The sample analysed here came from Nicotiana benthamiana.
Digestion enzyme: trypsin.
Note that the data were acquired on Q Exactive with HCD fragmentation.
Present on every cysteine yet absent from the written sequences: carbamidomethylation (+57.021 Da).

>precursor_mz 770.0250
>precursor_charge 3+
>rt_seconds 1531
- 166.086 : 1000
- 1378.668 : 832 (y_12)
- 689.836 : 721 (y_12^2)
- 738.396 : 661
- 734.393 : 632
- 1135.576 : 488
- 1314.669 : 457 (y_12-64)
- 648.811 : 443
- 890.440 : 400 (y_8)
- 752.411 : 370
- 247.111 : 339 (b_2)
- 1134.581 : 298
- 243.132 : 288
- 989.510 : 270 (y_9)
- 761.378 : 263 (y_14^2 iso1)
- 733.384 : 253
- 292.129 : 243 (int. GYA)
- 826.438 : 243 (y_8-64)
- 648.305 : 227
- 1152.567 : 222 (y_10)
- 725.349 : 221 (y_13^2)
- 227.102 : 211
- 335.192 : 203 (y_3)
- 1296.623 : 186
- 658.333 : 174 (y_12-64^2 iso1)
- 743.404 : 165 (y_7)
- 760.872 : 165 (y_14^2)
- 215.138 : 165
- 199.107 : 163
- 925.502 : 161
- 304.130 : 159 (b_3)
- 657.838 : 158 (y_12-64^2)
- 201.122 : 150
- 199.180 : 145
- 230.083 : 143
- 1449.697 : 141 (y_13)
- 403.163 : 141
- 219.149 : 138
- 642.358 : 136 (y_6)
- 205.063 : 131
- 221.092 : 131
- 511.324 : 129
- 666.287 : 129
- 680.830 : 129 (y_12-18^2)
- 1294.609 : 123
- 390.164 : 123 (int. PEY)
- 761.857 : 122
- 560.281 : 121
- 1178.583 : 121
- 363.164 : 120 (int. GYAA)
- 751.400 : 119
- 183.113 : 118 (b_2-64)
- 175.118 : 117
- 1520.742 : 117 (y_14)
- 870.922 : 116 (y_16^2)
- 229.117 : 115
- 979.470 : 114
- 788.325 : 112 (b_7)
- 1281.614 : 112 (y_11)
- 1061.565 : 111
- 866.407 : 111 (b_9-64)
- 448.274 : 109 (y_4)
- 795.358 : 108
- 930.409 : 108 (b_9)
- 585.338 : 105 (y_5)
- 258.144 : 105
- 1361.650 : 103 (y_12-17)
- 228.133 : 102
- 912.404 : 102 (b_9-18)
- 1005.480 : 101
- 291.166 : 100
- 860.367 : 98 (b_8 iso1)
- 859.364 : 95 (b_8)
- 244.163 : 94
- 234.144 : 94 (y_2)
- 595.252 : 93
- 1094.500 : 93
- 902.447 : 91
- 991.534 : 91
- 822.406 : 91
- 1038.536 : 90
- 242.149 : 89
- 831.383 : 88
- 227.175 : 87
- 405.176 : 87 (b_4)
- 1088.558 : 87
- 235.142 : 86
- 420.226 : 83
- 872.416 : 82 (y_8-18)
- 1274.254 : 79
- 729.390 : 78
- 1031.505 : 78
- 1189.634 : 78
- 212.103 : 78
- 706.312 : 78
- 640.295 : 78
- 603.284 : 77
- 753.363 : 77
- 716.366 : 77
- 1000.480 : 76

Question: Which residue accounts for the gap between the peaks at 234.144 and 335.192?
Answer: For a gap of 101.048, the match is threonine (T), with residue mass 101.048.

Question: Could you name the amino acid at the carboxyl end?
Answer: Lysine, symbol K.

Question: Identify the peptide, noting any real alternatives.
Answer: VM(ox)GTYGYAAPEYVM(ox)TGHLTSK
Reliability: 0.99
Looks chimeric with: IECPNYDLIQSGK, 2+, precursor 768.87. Ions: 243.132 -> b_2, 291.166 -> y_3, 403.163 -> b_3, 1134.581 -> y_10, 1294.609 -> y_11